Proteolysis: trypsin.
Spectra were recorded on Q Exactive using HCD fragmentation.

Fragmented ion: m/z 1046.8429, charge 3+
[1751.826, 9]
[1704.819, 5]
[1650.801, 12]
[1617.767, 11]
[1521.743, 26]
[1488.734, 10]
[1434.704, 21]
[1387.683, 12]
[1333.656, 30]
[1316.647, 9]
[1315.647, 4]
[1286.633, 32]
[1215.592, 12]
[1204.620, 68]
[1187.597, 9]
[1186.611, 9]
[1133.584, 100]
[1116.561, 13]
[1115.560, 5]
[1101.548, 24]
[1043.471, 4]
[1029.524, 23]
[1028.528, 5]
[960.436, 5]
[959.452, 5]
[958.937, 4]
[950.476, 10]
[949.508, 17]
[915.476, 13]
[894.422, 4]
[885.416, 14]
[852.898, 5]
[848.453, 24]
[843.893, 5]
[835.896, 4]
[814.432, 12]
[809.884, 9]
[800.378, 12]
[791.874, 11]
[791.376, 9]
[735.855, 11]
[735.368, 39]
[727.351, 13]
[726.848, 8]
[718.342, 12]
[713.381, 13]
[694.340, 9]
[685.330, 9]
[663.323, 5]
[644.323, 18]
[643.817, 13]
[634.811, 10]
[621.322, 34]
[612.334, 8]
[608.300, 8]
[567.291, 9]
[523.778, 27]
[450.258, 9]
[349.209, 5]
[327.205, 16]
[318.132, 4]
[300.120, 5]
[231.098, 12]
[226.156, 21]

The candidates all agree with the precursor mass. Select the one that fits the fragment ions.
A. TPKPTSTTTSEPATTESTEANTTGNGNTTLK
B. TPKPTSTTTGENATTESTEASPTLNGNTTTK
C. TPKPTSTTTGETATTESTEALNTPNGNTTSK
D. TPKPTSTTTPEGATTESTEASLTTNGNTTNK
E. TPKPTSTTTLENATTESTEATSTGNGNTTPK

Choice B, TPKPTSTTTGENATTESTEASPTLNGNTTTK.

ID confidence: 0.99
Identified fragments: int(PK) (226.156) | int(TE) (231.098) | int(TES-H2O) (300.120) | int(TES) (318.132) | b3 (327.205) | y3 (349.209) | y4 (450.258) | y10^2 (523.778) | y11^2 (567.291) | b12^2 (608.300) | b6 (612.334) | y6 (621.322) | b13-H2O^2 (634.811) | b13^2 (643.817) | b13^2 iso1 (644.323) | b14-H2O^2 (685.330) | b14^2 (694.340) | b7 (713.381) | y7-NH3 (718.342) | y7 (735.368) | b15-H2O^2 (735.855) | b16-H2O^2 (800.378) | b8 (814.432) | b17-H2O^2 (843.893) | y8 (848.453) | b17^2 (852.898) | b18-H2O^2 (894.422) | b9 (915.476) | y9 (949.508) | b19-H2O^2 (958.937) | y10-H2O (1028.528) | y10-NH3 (1029.524) | b11 (1101.548) | y11-H2O (1115.560) | y11-NH3 (1116.561) | y11 (1133.584) | y12-H2O (1186.611) | y12-NH3 (1187.597) | y12 (1204.620) | b12 (1215.592) | b13 (1286.633) | y13-H2O (1315.647) | y13-NH3 (1316.647) | y13 (1333.656) | b14 (1387.683) | y14 (1434.704) | b15 (1488.734) | y15 (1521.743) | b16 (1617.767) | y16 (1650.801) | b17 (1704.819) | y17 (1751.826)